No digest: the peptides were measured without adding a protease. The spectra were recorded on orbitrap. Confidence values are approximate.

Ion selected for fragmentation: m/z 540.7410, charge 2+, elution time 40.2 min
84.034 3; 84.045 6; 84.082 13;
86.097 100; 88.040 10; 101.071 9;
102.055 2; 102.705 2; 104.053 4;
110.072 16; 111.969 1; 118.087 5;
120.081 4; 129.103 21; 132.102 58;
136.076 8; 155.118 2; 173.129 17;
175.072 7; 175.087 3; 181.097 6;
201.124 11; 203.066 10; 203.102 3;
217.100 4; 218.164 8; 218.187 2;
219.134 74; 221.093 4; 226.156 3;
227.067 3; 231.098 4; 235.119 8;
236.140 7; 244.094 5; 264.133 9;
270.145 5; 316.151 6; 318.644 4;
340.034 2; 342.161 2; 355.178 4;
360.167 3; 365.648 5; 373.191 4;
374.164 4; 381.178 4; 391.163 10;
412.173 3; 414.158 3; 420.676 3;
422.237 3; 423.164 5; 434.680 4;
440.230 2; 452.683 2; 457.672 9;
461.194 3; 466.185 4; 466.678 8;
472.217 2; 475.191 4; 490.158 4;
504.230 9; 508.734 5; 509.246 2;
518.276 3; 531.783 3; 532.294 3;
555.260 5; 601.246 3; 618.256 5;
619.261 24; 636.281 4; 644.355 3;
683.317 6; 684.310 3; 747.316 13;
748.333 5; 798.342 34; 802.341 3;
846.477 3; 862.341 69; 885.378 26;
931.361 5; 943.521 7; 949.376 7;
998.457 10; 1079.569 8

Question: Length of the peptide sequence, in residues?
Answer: Number of residues: 9.

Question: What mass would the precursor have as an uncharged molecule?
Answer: Taking the proton mass 1.00728 off the m/z and then multiplying by 2 gives 1079.467 Da.

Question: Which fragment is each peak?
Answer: 132.102 [y(1)] | 219.134 [y(2)] | 373.191 [b(3)] | 504.230 [b(4)] | 619.261 [b(5)] | 747.316 [b(6)] | 374.164 [b(6)^2] | 862.341 [b(7)] | 949.376 [b(8)] | 475.191 [b(8)^2] | 201.124 [y(2)-H2O] | 316.151 [y(3)-H2O] | 181.097 [b(2)-CH4SO] | 355.178 [b(3)-H2O] | 440.230 [b(4)-CH4SO] | 555.260 [b(5)-CH4SO] | 601.246 [b(5)-H2O] | 683.317 [b(6)-CH4SO] | 365.648 [b(6)-NH3^2] | 798.342 [b(7)-CH4SO] | 423.164 [b(7)-NH3^2] | 885.378 [b(8)-CH4SO] | 931.361 [b(8)-H2O] | 466.185 [b(8)-H2O^2] | 466.678 [b(8)-NH3^2] | 217.100 [a(2)] | 175.072 [internal DS-CO] | 203.066 [internal DS] | 226.156 [internal PK] | 244.094 [internal DQ] | 490.158 [internal MDQD] | 84.045 [Imm-Q-NH3] | 84.082 [Imm-K-NH3] | 86.097 [Imm-L/I] | 88.040 [Imm-D] | 101.071 [Imm-Q] | 104.053 [Imm-M]

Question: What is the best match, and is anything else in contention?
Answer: M[Oxidation]PKMDQDSL
Chance of being right: 95%